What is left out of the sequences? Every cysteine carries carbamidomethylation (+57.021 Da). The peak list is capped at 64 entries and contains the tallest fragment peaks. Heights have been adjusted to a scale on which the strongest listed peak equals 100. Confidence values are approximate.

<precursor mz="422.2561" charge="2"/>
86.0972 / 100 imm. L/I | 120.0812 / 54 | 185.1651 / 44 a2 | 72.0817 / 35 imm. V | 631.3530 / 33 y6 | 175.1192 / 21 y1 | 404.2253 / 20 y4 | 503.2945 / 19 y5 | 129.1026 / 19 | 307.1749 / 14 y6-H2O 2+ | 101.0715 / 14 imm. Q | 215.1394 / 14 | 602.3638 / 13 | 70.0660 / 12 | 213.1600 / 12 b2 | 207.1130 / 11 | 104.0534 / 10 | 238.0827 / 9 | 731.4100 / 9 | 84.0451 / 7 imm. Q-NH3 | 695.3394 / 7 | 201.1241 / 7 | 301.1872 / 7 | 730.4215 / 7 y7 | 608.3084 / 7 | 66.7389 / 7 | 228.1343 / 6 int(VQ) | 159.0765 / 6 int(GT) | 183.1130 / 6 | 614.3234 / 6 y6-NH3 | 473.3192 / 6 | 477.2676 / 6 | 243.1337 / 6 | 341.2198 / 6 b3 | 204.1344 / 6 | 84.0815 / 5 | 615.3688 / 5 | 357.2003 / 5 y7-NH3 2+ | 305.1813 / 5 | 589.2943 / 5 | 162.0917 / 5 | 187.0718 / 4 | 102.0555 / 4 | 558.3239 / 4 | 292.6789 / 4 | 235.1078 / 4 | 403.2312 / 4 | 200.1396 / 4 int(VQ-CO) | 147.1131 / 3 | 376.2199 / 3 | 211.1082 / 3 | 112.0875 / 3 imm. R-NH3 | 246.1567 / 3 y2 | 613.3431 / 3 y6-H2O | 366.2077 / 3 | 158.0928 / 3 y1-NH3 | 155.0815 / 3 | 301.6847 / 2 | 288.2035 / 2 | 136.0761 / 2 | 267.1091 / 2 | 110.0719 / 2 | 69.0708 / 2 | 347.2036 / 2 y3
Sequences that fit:
  IVQVGTAR (prob. 99%)
Formula: C36H66N12O11
Calculated mass: 842.4974 Da
Mass error: +0.3 ppm
Bond coverage: 7 of 7
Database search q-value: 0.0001
Protein match: ABC transporter related protein (Pden_1901, A1B3A2)
Residues: 254-261
Protein's organism: Paracoccus denitrificans
Precursor neutral mass: 842.498 Da
Order not fixed by the main ion series: none

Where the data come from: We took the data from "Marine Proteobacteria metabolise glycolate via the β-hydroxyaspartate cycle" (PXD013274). Species: Paracoccus denitrificans PD1222. Recorded for this sample: strain: PD1222; material: cells; time: mid-exponential phase; extract: SDS lysate, tryptic peptides (SP3). Proteins were digested with trypsin. Instrument: Q Exactive.